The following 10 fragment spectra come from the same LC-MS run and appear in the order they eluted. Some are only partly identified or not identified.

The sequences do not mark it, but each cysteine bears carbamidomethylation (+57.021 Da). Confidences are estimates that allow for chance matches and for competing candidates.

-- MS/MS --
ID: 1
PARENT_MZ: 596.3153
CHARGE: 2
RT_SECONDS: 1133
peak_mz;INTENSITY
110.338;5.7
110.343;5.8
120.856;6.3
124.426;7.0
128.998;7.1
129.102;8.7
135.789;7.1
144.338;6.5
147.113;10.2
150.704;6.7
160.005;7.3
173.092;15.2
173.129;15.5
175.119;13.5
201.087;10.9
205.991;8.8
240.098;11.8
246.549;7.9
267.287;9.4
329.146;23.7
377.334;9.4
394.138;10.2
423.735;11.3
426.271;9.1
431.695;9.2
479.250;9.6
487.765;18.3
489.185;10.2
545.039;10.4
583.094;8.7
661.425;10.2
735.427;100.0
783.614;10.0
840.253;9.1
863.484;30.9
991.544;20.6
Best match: AEQQPNHVLR
Confidence: 90%
Other contenders: -
Peaks accounted for: 173.092 is a2; 175.119 is y1; 201.087 is b2; 329.146 is b3; 423.735 is y7-NH3^2; 487.765 is y8-NH3^2; 735.427 is y6; 863.484 is y7; 991.544 is y8

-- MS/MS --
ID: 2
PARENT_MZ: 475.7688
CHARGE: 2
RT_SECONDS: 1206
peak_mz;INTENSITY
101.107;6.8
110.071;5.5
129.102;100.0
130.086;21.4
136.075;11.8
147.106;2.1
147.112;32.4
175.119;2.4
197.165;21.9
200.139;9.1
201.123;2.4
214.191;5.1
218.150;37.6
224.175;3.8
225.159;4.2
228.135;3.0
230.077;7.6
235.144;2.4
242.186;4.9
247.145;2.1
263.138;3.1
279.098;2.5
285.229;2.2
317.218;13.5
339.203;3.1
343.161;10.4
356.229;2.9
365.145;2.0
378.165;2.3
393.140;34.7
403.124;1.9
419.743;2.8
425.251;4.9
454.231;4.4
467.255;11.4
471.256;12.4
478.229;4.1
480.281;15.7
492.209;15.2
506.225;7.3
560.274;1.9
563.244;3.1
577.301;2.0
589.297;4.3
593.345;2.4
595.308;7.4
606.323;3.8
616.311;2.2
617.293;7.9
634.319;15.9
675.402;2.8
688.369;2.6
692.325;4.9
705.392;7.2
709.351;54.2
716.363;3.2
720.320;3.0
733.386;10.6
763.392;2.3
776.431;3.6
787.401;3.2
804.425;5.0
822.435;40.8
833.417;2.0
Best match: KLNDLGYK
Confidence: 99%
Other contenders: -
Peaks accounted for: 101.107 is a1; 129.102 is y1-H2O; 130.086 is y1-NH3; 136.075 is immonium Y; 147.112 is y1; 200.139 is internal LN-CO; 214.191 is a2; 224.175 is b2-H2O; 225.159 is b2-NH3; 228.135 is internal LN; 230.077 is internal ND; 242.186 is b2; 339.203 is b3-NH3; 343.161 is internal LND; 356.229 is b3; 454.231 is b4-NH3; 467.255 is precursor-NH3^2; 471.256 is b4; 480.281 is y4; 577.301 is y5-H2O; 595.308 is y5; 692.325 is y6-NH3; 709.351 is y6; 776.431 is a7; 787.401 is b7-NH3; 804.425 is b7; 822.435 is y7

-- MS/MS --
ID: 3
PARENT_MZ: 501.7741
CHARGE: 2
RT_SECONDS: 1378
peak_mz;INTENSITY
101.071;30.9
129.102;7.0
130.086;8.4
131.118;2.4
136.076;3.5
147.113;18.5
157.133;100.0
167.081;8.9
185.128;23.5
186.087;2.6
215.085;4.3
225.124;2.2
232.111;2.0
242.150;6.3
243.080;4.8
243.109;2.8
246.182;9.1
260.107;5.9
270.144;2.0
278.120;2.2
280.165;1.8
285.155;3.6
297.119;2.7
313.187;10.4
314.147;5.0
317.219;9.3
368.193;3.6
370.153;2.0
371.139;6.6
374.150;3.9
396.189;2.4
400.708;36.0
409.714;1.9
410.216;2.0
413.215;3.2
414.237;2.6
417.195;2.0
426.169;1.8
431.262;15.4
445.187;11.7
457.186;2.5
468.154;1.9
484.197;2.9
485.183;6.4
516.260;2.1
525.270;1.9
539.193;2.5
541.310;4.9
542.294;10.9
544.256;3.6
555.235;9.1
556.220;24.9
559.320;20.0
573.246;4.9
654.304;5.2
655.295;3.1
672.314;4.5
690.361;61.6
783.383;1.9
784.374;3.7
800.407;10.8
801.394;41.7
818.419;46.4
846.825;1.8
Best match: ALQMQNAVK
Confidence: 99%
Other contenders: -
Peaks accounted for: 101.071 is immonium Q; 129.102 is y1-H2O; 130.086 is y1-NH3; 147.113 is y1; 157.133 is a2; 185.128 is b2; 186.087 is internal NA; 232.111 is internal QM-CO; 242.150 is internal LQ; 243.109 is internal QN; 246.182 is y2; 260.107 is internal QM; 280.165 is y5^2; 285.155 is internal NAV; 313.187 is b3; 314.147 is internal QNA; 317.219 is y3; 374.150 is internal MQN; 409.714 is y7^2; 410.216 is y7^2 iso1; 413.215 is internal QNAV; 414.237 is y4-NH3; 431.262 is y4; 445.187 is internal MQNA; 542.294 is y5-NH3; 559.320 is y5; 690.361 is y6; 801.394 is y7-NH3; 818.419 is y7

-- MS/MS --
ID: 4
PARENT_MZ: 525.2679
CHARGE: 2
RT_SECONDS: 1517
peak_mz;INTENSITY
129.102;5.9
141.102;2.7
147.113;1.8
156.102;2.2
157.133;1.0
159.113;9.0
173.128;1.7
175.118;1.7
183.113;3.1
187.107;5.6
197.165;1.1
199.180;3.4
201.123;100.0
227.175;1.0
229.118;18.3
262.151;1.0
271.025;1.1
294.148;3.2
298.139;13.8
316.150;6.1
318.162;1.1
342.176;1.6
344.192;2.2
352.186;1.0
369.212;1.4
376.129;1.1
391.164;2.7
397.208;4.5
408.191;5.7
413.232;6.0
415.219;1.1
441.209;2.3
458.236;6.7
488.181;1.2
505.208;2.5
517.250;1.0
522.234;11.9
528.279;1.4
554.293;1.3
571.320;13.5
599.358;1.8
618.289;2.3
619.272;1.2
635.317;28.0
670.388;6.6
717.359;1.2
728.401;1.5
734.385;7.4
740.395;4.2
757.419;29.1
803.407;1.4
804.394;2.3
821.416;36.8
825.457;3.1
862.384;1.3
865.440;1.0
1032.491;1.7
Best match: DISVINNM(ox)K
Confidence: 99%
Other contenders: -
Peaks accounted for: 129.102 is y1-H2O; 147.113 is y1; 159.113 is internal SV-CO; 187.107 is internal SV; 201.123 is a2; 229.118 is b2; 294.148 is y2; 298.139 is b3-H2O; 316.150 is b3; 318.162 is y5^2; 342.176 is internal INN; 344.192 is y3-CH4SO; 376.129 is internal NNM(ox); 391.164 is y3-NH3; 397.208 is b4-H2O; 408.191 is y3; 415.219 is b4; 458.236 is y4-CH4SO; 505.208 is y4-NH3; 522.234 is y4; 571.320 is y5-CH4SO; 618.289 is y5-NH3; 635.317 is y5; 670.388 is y6-CH4SO; 717.359 is y6-NH3; 734.385 is y6; 757.419 is y7-CH4SO; 803.407 is y7-H2O; 804.394 is y7-NH3; 821.416 is y7

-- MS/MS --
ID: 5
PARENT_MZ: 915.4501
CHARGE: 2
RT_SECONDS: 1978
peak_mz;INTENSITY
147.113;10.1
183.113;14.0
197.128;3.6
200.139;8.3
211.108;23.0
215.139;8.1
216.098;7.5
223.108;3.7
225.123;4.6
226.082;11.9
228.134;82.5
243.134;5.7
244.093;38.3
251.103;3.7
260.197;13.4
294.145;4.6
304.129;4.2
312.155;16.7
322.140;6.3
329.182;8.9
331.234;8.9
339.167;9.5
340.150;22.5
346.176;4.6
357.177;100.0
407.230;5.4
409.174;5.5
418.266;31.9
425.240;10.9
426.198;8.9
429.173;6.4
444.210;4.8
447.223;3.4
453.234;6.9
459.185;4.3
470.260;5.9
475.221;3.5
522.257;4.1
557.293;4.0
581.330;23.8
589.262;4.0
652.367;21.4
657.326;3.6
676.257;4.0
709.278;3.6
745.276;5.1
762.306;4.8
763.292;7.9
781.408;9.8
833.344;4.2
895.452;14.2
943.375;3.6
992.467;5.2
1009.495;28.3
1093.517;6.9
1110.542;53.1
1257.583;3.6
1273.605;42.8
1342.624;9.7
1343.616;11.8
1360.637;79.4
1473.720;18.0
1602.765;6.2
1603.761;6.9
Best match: LNELSYTNNEAYSAIK
Confidence: 99%
Other contenders: -
Peaks accounted for: 147.113 is y1; 200.139 is a2; 211.108 is b2-NH3; 215.139 is internal EL-CO; 216.098 is internal TN; 223.108 is internal SY-CO; 225.123 is internal EL-H2O; 226.082 is internal NE-H2O; 228.134 is b2; 243.134 is internal EL; 244.093 is internal NE; 251.103 is internal SY; 260.197 is y2; 304.129 is internal AYS-H2O; 322.140 is internal AYS; 329.182 is a3; 331.234 is y3; 339.167 is b3-H2O; 340.150 is b3-NH3; 357.177 is b3; 418.266 is y4; 429.173 is internal NNEA; 444.210 is internal NELS; 453.234 is b4-NH3; 459.185 is internal TNNE; 470.260 is b4; 557.293 is b5; 581.330 is y5; 652.367 is y6; 781.408 is y7; 895.452 is y8; 992.467 is y9-NH3; 1009.495 is y9; 1093.517 is y10-NH3; 1110.542 is y10; 1273.605 is y11; 1342.624 is y12-H2O; 1343.616 is y12-NH3; 1360.637 is y12; 1473.720 is y13; 1602.765 is y14; 1603.761 is y14 iso1

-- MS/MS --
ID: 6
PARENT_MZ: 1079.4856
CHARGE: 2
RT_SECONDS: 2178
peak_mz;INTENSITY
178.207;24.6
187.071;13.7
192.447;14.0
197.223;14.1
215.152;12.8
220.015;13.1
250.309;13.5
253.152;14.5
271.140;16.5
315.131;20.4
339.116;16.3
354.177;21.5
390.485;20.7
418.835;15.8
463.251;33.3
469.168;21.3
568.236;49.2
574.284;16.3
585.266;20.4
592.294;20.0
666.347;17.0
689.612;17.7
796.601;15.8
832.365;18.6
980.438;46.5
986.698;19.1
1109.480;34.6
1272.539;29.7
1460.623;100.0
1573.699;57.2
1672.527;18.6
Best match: DAQGNVLSTYEMQEEGGTTK
Confidence: 90%
Other contenders: -
Peaks accounted for: 187.071 is b2; 271.140 is internal GNV; 315.131 is b3; 463.251 is y5; 469.168 is b5-NH3; 568.236 is b6-NH3; 574.284 is y6-H2O; 585.266 is b6; 592.294 is y6; 832.365 is y8-NH3; 980.438 is y9; 1109.480 is y10; 1272.539 is y11; 1460.623 is y13; 1573.699 is y14

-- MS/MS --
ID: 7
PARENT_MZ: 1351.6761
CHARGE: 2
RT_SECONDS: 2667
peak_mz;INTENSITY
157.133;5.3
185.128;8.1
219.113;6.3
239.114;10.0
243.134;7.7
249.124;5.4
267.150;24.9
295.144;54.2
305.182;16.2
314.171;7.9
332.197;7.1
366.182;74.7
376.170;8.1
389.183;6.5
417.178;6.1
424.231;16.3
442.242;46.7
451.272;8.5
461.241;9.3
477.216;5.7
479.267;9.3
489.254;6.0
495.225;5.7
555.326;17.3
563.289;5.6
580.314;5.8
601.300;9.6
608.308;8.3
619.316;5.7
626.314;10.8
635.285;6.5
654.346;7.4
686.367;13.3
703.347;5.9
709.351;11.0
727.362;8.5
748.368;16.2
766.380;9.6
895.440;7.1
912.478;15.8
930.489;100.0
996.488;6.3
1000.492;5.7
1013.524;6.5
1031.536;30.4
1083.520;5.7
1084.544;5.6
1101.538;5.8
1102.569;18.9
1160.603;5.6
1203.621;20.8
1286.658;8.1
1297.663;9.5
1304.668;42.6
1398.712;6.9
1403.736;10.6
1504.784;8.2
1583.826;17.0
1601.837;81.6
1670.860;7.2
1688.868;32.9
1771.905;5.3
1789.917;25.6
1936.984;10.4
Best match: FFALEGTFTSPTVTTATPFMIHTGK
Confidence: 99%
Other contenders: -
Peaks accounted for: 157.133 is internal AL-CO; 185.128 is internal AL; 219.113 is internal FA; 239.114 is internal HT; 243.134 is internal LE; 249.124 is internal TF; 267.150 is a2; 295.144 is b2; 305.182 is y3; 314.171 is internal ALE; 332.197 is internal FAL; 366.182 is b3; 376.170 is internal PFM; 424.231 is y4-H2O; 442.242 is y4; 451.272 is a4; 461.241 is internal FALE; 477.216 is internal TPFM; 479.267 is b4; 489.254 is internal PFMI; 555.326 is y5; 580.314 is a5; 608.308 is b5; 626.314 is internal PFMIH; 686.367 is y6; 727.362 is internal PFMIHT; 748.368 is b7-H2O; 766.380 is b7; 895.440 is b8-H2O; 912.478 is y8-H2O; 930.489 is y8; 996.488 is b9-H2O; 1013.524 is y9-H2O; 1031.536 is y9; 1083.520 is b10-H2O; 1102.569 is y10; 1203.621 is y11; 1286.658 is y12-H2O; 1304.668 is y12; 1403.736 is y13; 1504.784 is y14; 1583.826 is y15-H2O; 1601.837 is y15; 1670.860 is y16-H2O; 1688.868 is y16; 1771.905 is y17-H2O; 1789.917 is y17; 1936.984 is y18

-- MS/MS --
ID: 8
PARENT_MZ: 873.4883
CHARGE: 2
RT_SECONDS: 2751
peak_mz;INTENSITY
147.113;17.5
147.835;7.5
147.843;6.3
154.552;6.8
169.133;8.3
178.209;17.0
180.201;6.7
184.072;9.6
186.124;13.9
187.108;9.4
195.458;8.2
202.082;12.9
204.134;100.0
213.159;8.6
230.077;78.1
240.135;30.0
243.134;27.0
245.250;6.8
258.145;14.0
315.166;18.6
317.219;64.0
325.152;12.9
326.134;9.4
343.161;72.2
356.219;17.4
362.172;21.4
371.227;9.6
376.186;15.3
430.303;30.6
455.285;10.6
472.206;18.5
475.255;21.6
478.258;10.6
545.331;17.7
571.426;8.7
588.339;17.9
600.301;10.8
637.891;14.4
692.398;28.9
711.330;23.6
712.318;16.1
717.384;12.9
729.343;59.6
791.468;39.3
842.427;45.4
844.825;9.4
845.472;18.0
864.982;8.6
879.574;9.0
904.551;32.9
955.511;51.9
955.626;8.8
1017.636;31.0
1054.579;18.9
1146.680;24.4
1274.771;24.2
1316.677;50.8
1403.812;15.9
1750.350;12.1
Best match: NDLEKEIIVFDILGK
Confidence: 99%
Other contenders: -
Peaks accounted for: 147.113 is y1; 186.124 is y2-H2O; 187.108 is y2-NH3; 202.082 is a2; 204.134 is y2; 213.159 is internal IV; 230.077 is b2; 240.135 is internal EK-H2O; 243.134 is internal LE; 258.145 is internal EK; 315.166 is a3; 317.219 is y3; 325.152 is b3-H2O; 326.134 is b3-NH3; 343.161 is b3; 356.219 is internal EII; 362.172 is internal VFD; 371.227 is internal LEK; 376.186 is internal FDI; 430.303 is y4; 455.285 is internal EIIV; 472.206 is b4; 475.255 is internal IVFD; 478.258 is b8^2; 545.331 is y5; 600.301 is b5; 637.891 is y11^2; 692.398 is y6; 711.330 is b6-H2O; 712.318 is b6-NH3; 729.343 is b6; 791.468 is y7; 842.427 is b7; 864.982 is precursor-NH3^2; 904.551 is y8; 955.511 is b8; 1017.636 is y9; 1054.579 is b9; 1146.680 is y10; 1274.771 is y11; 1316.677 is b11; 1403.812 is y12

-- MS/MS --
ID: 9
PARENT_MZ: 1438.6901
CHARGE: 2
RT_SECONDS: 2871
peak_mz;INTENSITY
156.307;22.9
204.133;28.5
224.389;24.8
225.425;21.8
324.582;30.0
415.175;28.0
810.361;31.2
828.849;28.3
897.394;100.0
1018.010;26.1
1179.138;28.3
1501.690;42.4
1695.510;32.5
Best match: GNFPSYLQNLQLNTFEISSNEFEGK
Confidence: 60%
Other contenders: -
Peaks accounted for: 204.133 is y2; 810.361 is y7; 897.394 is y8; 1501.690 is y13

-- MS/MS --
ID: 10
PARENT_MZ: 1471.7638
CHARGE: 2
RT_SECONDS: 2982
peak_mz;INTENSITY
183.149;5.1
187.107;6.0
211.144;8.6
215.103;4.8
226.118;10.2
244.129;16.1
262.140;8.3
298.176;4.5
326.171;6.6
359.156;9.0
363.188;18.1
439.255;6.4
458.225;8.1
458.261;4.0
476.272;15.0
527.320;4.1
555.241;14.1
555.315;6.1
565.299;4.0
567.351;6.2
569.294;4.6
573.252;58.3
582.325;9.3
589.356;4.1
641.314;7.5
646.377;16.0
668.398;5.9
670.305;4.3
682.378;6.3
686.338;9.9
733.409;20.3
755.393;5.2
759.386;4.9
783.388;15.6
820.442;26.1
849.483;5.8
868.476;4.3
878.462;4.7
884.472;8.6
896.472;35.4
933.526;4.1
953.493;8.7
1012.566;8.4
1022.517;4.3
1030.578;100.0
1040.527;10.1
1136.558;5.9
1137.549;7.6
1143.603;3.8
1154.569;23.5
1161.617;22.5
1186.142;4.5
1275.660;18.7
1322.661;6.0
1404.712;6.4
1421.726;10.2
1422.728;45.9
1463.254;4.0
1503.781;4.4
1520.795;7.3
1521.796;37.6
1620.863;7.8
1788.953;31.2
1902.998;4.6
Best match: DVDKDPLLGSNPAVVFNMPLSSGLLTDK
Confidence: 99%
Other contenders: -
Peaks accounted for: 183.149 is internal PL-CO; 187.107 is a2; 211.144 is internal PL; 215.103 is b2; 244.129 is y2-H2O; 262.140 is y2; 298.176 is internal PLS; 326.171 is internal DPL; 359.156 is internal DKD; 363.188 is y3; 439.255 is internal DPLL; 458.225 is b4; 458.261 is y4-H2O; 476.272 is y4; 555.241 is b5-H2O; 555.315 is internal PLSSGL; 573.252 is b5; 582.325 is internal PLLGSN; 589.356 is y5; 646.377 is y6; 670.305 is b6; 733.409 is y7; 755.393 is a7; 783.388 is b7; 820.442 is y8; 868.476 is a8; 878.462 is b8-H2O; 896.472 is b8; 933.526 is y9; 953.493 is b9; 1012.566 is y10-H2O; 1022.517 is b10-H2O; 1030.578 is y10; 1040.527 is b10; 1136.558 is b11-H2O; 1137.549 is b11-NH3; 1143.603 is y11-H2O; 1154.569 is b11; 1161.617 is y11; 1275.660 is y12; 1322.661 is b13; 1404.712 is b14-NH3; 1421.726 is b14; 1422.728 is y13; 1463.254 is precursor-NH3^2; 1503.781 is b15-NH3; 1520.795 is b15; 1521.796 is y14; 1620.863 is y15; 1788.953 is y17; 1902.998 is y18

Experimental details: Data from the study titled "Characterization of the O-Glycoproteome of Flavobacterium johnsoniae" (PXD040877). Material from Flavobacterium johnsoniae UW101 was analysed. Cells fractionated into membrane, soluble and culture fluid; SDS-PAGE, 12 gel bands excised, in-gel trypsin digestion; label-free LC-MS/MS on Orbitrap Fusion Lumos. Sample details: strain: UW101; extract: SDS-PAGE gel bands, trypsin digest. Digestion of the proteins employed trypsin. MS used: Orbitrap Fusion Lumos.